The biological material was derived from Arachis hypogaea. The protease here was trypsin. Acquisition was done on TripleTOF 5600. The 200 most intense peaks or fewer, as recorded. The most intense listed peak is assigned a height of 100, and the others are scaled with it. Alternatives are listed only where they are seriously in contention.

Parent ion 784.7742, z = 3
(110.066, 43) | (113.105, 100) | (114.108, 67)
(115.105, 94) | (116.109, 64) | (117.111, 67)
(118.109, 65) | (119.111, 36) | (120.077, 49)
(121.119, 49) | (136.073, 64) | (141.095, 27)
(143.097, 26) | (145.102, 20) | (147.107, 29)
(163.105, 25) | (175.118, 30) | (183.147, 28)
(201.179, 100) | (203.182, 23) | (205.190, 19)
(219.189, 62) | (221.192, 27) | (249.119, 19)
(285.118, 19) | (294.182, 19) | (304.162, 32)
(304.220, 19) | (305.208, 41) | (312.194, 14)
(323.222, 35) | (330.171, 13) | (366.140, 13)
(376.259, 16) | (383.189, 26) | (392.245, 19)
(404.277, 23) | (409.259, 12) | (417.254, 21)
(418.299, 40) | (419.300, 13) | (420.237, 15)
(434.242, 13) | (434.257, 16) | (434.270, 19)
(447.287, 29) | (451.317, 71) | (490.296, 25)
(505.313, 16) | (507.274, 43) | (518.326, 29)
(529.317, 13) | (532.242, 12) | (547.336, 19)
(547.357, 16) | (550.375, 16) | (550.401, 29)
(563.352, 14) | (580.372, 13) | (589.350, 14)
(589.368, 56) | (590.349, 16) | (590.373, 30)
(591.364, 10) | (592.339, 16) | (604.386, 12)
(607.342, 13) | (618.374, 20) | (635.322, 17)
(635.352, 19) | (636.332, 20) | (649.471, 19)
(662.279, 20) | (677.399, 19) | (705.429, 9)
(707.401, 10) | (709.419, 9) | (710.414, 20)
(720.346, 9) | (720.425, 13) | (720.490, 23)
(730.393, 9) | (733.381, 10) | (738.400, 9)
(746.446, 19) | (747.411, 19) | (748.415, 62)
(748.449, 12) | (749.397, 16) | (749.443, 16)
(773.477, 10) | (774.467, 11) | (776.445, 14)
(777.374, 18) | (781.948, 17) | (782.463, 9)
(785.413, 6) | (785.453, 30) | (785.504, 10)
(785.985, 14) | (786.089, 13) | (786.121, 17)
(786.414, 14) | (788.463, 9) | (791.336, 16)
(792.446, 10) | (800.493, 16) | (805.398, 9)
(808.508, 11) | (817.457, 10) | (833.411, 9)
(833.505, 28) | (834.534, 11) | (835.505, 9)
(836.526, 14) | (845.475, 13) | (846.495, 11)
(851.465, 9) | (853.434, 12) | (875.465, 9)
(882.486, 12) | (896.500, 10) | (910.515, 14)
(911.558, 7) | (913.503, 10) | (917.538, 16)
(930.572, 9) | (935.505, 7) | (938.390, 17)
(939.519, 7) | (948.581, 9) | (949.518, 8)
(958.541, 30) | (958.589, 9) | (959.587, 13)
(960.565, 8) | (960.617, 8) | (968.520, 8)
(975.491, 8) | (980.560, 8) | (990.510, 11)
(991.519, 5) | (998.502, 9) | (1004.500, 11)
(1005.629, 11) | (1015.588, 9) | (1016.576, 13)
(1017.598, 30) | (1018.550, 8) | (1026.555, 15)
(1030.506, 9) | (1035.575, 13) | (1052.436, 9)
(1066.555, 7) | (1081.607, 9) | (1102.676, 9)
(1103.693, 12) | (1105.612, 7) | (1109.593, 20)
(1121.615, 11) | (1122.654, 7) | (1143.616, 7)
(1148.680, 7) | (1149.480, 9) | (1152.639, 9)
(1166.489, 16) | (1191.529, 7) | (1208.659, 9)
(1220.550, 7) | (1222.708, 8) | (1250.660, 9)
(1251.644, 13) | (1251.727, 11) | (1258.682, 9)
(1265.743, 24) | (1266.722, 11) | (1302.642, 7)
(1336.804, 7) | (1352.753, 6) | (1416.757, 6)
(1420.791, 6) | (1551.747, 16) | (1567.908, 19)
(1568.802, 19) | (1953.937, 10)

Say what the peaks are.
451.317 y1 +K(+304.21); 550.375 y2 +V; 720.490 y4 +AV; 835.505 y5 +D; 1005.629 y7 +GL; 1102.676 y8 +P; 392.245 b1 +(+304.21)-S; 507.274 b2 +D; 635.322 b3 +Q; 748.415 b4 +L; 845.475 b5 +P; 958.541 b6 +I; 1121.615 b7 +Y; 1250.660 b8 +E; 409.259 y5-H2O²⁺; 730.393 b4-H2O; 607.342 a3; 136.073 immonium Y; 113.105 tag reporter; 114.108 tag reporter; 115.105 tag reporter; 116.109 tag reporter; 117.111 tag reporter; 118.109 tag reporter; 119.111 tag reporter; 121.119 tag reporter

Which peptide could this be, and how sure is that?
#1 (+304.21)-SDQLPIYEPGLDAVVK(+304.21)	99%

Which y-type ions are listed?
y1, y2, y4, y5, y7 and y8.

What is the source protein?
UDP-glucose 6-dehydrogenase (Ahy_A04g017558, A0A445DBF2), residues 54 to 69.

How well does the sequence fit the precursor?
Theoretical m/z = 784.7805, thus error = -8.1 ppm.